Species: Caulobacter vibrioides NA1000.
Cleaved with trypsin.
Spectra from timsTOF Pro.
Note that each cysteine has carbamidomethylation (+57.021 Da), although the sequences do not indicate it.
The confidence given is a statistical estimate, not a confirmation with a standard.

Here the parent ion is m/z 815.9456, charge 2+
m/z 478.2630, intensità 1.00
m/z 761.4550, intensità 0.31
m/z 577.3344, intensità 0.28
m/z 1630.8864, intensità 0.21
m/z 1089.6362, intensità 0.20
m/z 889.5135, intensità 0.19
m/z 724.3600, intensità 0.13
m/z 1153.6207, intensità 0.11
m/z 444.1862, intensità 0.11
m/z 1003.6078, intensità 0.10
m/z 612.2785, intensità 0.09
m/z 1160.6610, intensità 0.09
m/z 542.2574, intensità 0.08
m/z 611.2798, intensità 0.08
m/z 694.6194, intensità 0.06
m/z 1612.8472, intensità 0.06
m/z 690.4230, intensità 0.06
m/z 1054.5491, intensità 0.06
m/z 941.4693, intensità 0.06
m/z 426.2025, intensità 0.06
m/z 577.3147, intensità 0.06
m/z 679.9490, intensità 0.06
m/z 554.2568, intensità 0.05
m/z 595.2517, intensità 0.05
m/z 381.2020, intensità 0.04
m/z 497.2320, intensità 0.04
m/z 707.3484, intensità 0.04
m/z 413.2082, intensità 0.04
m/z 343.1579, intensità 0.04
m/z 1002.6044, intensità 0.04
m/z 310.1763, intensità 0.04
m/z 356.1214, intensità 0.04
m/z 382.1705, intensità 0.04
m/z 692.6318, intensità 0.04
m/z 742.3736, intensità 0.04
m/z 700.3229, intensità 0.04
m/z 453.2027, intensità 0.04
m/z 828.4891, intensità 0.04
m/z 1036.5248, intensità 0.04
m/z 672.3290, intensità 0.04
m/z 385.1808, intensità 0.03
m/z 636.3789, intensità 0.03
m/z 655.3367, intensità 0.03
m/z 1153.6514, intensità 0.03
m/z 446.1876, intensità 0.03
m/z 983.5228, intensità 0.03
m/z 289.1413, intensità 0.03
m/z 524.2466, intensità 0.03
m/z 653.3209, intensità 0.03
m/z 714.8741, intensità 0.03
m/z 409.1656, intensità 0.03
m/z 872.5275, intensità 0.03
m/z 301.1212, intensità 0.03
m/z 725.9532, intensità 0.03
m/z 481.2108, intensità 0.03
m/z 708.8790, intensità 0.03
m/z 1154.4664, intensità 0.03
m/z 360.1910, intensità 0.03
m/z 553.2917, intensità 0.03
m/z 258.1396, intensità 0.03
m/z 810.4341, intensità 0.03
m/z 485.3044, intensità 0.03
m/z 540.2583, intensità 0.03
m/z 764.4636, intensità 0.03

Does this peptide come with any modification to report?
None.

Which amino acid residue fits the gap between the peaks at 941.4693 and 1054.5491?
A gap of 113.0798 fits leucine or isoleucine (L/I), residue mass 113.0841.

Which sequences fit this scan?
AVGDQASIQALVPAYK (confidence 99%)

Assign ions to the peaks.
310.18 = y2, 343.16 = b4, 478.26 = y4, 524.25 = b6-H2O, 542.26 = b6, 577.33 = y5, 611.28 = b7-H2O, 690.42 = y6, 724.36 = b8-H2O, 742.37 = b8, 761.46 = y7, 889.51 = y8, 941.47 = b10, 1002.60 = y9, 1054.55 = b11, 1089.64 = y10, 1153.62 = b12, 1160.66 = y11, 1630.89 = p

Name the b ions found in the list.
b4, b6, b8, b10, b11 and b12.

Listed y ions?
y2, y4, y5, y6, y7, y8, y9, y10 and y11.